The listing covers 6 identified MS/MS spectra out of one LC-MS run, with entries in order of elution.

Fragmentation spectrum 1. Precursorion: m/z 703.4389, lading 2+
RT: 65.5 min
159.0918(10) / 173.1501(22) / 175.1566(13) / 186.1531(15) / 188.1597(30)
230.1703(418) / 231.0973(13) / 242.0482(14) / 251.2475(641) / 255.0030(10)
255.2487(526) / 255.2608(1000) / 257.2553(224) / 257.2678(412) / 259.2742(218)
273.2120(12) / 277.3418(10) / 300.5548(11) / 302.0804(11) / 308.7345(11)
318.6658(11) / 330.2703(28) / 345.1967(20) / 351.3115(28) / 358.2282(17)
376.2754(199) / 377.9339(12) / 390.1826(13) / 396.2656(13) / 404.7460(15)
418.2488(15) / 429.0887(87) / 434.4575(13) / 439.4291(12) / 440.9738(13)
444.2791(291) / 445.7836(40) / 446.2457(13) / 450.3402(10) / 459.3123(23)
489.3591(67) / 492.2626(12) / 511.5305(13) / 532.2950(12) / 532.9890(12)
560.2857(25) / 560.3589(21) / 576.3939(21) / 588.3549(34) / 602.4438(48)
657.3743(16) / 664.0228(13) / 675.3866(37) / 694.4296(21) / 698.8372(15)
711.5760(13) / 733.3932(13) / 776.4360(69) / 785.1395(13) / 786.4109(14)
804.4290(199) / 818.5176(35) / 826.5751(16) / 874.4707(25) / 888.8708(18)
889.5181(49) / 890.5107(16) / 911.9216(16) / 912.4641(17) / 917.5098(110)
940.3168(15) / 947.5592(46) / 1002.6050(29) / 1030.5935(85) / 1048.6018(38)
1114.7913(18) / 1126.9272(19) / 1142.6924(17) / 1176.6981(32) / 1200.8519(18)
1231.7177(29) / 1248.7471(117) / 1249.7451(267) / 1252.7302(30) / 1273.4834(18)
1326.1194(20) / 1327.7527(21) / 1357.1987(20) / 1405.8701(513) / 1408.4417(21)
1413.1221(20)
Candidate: K[+229.1629]TESELLK[+229.1629] (85%); or something else (15%)
Monoisotopic mass: 1404.8594 Da
Intensity explained: 31%
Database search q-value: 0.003
Source protein: S-adenosylmethionine synthase (A0A3Q2E5V5)
Fragment assignments: cleaved tag (230.1703); a(1) (330.2703); y(1) (376.2754); b(2) (459.3123); y(2) (489.3591); a(3) (560.3589); b(3) (588.3549); y(3) (602.4438); b(4)-H2O (657.3743); b(4) (675.3866); precursor-H2O 2+ (694.4296); a(5) (776.4360); b(5)-H2O (786.4109); b(5) (804.4290); y(5) (818.5176); a(6) (889.5181); b(6) (917.5098); y(6) (947.5592); a(7) (1002.6050); b(7) (1030.5935); y(7) (1048.6018); precursor (1405.8701)

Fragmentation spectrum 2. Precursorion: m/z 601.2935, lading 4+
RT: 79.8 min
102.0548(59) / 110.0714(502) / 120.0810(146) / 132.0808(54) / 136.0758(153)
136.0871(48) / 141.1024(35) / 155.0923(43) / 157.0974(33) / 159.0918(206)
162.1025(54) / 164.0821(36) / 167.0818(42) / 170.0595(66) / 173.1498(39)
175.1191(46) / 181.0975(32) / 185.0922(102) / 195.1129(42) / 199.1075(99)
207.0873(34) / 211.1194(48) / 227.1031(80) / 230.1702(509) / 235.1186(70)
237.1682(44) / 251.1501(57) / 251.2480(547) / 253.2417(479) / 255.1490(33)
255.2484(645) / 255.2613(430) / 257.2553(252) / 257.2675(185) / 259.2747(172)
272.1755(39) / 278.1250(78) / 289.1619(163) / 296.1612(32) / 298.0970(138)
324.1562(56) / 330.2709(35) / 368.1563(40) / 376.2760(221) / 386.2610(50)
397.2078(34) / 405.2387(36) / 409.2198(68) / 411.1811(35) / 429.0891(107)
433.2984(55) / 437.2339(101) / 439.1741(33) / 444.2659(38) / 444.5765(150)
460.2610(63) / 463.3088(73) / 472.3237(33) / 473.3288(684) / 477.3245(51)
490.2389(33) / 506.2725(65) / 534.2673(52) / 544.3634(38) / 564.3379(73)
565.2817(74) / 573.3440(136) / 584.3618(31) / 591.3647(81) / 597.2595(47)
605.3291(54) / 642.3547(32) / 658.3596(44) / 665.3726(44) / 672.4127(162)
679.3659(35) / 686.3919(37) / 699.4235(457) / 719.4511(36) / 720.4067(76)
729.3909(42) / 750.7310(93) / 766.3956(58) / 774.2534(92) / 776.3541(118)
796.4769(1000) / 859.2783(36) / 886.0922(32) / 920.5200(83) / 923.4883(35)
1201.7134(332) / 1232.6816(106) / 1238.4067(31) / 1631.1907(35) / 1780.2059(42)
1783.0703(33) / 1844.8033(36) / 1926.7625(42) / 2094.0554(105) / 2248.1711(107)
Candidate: WLHC[+57.0215]MTEDPPTTHPPEPK[+229.1629] (90%)
Monoisotopic mass: 2401.1398 Da
Intensity explained: 36%
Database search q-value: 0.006
Source protein: NADH dehydrogenase [ubiquinone] 1 alpha subcomplex subunit 12 (A0A3Q2D3J7)
Fragment assignments: E immonium (102.0548); H immonium (110.0714); W immonium (159.0918); cleaved tag (230.1702); y(2) 2+ (237.1682); a(2) (272.1755); int. PPT (296.1612); int. PPE (324.1562); y(1) (376.2760); int. PPTT (397.2078); int. LHC[+57.0215] (411.1811); b(3) (437.2339); y(2) (473.3288); int. PPTTH (534.2673); y(3)-H2O (584.3618); b(4) (597.2595); y(10) 2+ (665.3726); y(4) (699.4235); y(5) (796.4769); y(9) (1232.6816)

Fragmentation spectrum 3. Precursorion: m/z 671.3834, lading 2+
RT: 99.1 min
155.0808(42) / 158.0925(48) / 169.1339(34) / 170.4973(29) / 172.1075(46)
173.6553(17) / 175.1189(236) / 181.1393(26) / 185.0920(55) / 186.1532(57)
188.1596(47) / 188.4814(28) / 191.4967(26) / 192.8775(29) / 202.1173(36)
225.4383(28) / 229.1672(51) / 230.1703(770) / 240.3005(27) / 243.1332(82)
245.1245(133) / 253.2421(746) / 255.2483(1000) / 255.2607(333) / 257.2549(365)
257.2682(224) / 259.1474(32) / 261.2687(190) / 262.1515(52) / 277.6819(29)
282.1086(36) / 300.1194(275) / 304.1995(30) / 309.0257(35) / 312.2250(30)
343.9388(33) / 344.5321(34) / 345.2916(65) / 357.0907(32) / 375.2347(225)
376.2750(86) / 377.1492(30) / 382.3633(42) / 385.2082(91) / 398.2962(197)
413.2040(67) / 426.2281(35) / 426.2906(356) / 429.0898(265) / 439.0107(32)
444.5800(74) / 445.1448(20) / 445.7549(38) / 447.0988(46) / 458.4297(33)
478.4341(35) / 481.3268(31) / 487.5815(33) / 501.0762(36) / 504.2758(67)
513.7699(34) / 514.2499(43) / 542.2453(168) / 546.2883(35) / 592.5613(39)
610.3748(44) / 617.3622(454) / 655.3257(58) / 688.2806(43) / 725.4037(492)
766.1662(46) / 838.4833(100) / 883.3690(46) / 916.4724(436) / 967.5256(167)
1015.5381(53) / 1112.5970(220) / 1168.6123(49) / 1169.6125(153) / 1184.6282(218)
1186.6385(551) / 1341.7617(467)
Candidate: [+229.1629]-PVPSDIEISR (99%)
Monoisotopic mass: 1340.7503 Da
Intensity explained: 44%
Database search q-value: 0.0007
Fragment assignments: y(1)-NH3 (158.0925); y(1) (175.1189); cleaved tag (230.1703); y(2)-NH3 (245.1245); y(2) (262.1515); int. PSD-H2O (282.1086); int. PSD (300.1194); y(3) (375.2347); a(2) (398.2962); int. PSDI (413.2040); b(2) (426.2906); y(4) (504.2758); int. PSDIE (542.2453); b(4) (610.3748); y(5) (617.3622); int. PSDIEI (655.3257); b(5) (725.4037); b(6) (838.4833); y(8) (916.4724); b(7) (967.5256); y(9) (1015.5381); precursor (1341.7617)

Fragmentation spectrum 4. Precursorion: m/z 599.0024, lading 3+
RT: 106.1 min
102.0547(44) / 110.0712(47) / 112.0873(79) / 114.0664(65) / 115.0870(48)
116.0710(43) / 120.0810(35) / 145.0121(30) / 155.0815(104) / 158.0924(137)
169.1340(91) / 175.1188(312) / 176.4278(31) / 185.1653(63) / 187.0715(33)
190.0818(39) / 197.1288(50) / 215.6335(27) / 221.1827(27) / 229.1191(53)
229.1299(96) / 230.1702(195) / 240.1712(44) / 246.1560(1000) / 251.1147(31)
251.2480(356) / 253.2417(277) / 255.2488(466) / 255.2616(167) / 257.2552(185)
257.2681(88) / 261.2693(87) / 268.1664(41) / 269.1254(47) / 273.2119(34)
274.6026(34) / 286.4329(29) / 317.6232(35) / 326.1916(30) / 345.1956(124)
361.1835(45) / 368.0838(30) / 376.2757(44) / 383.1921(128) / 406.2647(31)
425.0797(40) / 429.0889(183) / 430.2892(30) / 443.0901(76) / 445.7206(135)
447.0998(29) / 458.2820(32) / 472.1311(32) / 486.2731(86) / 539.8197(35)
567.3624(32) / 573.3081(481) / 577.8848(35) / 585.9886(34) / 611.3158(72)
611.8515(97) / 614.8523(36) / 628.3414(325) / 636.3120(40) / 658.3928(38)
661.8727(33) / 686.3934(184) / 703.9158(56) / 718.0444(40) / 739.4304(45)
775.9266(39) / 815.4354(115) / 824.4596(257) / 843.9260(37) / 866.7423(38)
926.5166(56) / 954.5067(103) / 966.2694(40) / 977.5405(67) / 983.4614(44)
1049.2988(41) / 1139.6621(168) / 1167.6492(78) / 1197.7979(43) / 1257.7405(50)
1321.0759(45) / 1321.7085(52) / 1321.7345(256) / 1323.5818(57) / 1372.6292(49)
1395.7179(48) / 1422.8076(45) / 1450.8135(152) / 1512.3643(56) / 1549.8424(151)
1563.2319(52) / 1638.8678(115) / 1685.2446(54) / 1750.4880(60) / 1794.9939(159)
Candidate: [+229.1629]-DLDIERPVPGIN[+0.9840]AR (99%)
Monoisotopic mass: 1793.9839 Da
Intensity explained: 55%
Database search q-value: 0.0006
Fragment assignments: E immonium (102.0547); R-NH3 immonium (112.0873); int. PG (155.0815); y(1)-NH3 (158.0924); int. PV-CO (169.1340); y(1) (175.1188); int. N[+0.9840]A (187.0715); int. PV (197.1288); int. LD (229.1191); y(2)-NH3 (229.1299); cleaved tag (230.1702); y(2) (246.1560); int. PGI (268.1664); b(1) (345.1956); y(3) (361.1835); int. PGIN[+0.9840] (383.1921); a(2) (430.2892); b(2) (458.2820); b(6) 2+ (486.2731); b(3) (573.3081); y(6)-NH3 (611.3158); y(11) 2+ (611.8515); y(6) (628.3414); a(4) (658.3928); b(4) (686.3934); b(5) (815.4354); y(8) (824.4596); b(6)-NH3 (954.5067); a(8) (1139.6621); b(8) (1167.6492); b(10) (1321.7345); y(13) (1450.8135); b(12) (1549.8424); precursor (1794.9939)

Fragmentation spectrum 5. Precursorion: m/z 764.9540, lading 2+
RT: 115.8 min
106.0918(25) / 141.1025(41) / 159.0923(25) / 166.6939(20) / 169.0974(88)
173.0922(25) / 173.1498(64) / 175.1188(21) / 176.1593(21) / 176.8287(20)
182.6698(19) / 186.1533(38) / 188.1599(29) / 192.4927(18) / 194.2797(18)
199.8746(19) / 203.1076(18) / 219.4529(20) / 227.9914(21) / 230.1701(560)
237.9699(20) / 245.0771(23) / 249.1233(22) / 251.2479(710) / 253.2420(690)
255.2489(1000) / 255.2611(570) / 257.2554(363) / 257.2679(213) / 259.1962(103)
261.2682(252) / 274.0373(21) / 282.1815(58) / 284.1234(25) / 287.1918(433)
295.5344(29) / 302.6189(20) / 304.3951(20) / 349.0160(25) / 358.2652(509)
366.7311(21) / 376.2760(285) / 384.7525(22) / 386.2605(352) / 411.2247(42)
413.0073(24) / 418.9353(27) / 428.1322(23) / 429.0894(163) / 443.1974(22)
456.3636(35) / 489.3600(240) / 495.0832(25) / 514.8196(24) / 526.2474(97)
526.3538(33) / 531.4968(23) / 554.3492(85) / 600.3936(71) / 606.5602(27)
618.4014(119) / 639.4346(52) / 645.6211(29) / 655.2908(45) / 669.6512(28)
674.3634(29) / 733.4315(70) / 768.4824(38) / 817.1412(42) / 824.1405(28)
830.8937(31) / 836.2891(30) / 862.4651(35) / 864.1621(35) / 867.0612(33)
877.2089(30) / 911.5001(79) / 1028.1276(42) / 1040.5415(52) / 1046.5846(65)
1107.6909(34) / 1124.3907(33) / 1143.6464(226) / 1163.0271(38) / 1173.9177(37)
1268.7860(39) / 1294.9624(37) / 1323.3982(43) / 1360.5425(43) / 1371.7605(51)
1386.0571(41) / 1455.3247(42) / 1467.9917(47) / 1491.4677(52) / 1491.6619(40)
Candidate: [+229.1629]-GVPALEDEIK[+229.1629] (99%)
Monoisotopic mass: 1527.8914 Da
Intensity explained: 37%
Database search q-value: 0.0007
Fragment assignments: cleaved tag (230.1701); a(1) (259.1962); int. PAL (282.1815); b(1) (287.1918); a(2) (358.2652); y(1) (376.2760); b(2) (386.2605); int. PALE (411.2247); y(2) (489.3600); int. PALED (526.2474); a(4) (526.3538); b(4) (554.3492); y(3)-H2O (600.3936); y(3) (618.4014); int. PALEDE (655.2908); y(4) (733.4315); y(5) (862.4651); b(7) (911.5001); b(8) (1040.5415); y(7) (1046.5846); y(8) (1143.6464)

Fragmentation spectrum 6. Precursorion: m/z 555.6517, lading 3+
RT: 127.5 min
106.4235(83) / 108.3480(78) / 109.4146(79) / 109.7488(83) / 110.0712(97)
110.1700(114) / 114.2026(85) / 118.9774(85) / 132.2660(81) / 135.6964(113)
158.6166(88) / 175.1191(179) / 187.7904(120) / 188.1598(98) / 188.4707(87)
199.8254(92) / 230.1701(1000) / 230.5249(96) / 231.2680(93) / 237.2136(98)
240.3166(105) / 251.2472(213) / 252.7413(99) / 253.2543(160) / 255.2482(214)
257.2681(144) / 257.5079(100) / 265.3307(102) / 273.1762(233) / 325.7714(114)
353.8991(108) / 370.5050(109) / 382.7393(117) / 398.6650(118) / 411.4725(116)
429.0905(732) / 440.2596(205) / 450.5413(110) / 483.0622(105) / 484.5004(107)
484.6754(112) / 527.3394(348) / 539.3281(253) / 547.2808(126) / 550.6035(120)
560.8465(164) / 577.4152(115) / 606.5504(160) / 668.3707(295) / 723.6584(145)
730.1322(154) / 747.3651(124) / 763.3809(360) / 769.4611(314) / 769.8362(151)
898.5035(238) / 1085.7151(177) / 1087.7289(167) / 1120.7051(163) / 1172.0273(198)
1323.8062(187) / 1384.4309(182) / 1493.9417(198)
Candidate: [+229.1629]-PLSIEEVEVAPPR (99%)
Monoisotopic mass: 1663.9348 Da
Intensity explained: 27%
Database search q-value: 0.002
Source protein: S-(hydroxymethyl)glutathione dehydrogenase (A0A3Q2DLU3)
Fragment assignments: y(1) (175.1191); cleaved tag (230.1701); y(4) (440.2596); b(3) (527.3394); y(5) (539.3281); y(6) (668.3707); b(5) (769.4611); b(6) (898.5035)

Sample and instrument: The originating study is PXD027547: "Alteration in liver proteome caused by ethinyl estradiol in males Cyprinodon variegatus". The sample material stems from Cyprinodon variegatus. Experimental condition: run type: fraction series; material: liver; sex: male; TMT mix: 5 ethinyl estradiol 100 ng/L pools and 5 solvent control (DMSO) pools; time: 7 days exposure. Proteolysis was carried out with trypsin. Note that the instrument was LTQ Orbitrap Elite.